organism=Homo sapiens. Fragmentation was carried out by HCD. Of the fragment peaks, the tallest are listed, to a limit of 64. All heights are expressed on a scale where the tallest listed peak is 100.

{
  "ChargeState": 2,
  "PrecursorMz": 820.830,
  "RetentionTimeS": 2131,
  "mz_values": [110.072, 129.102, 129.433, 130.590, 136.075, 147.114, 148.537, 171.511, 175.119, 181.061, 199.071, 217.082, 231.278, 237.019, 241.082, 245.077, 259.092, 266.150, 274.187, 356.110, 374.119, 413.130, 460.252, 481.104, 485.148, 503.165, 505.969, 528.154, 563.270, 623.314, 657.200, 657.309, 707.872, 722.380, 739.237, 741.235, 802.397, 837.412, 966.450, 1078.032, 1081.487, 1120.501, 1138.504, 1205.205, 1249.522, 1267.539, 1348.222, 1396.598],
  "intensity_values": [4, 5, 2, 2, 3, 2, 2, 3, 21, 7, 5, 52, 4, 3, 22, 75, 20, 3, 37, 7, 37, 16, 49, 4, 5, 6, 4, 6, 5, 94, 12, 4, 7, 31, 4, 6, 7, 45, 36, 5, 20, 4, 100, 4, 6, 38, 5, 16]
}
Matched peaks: [(175.119, "y1 +R"), (274.187, "y2 +V"), (460.252, "y4 +GE"), (623.314, "y5 +Y"), (722.380, "y6 +V"), (837.412, "y7 +D"), (966.450, "y8 +E"), (1081.487, "y9 +D"), (1138.504, "y10 +G"), (1267.539, "y11 +E"), (1396.598, "y12 +E"), (245.077, "b2 +DE"), (374.119, "b3 +E"), (503.165, "b4 +E"), (1120.501, "y10-H2O"), (1249.522, "y11-H2O"), (356.110, "b3-H2O"), (485.148, "b4-H2O"), (657.200, "b6-H2O"), (217.082, "a2"), (241.082, "EE-H2O internal"), (259.092, "EE internal"), (136.075, "immonium Y")]
Proposed sequence: DEEEGDEDVYGEVR, high, 99%
Backbone bonds with an ion: 11 of 13
Protein's organism: Homo sapiens
Order not fixed by the main ion series: D1-E2, G11-E12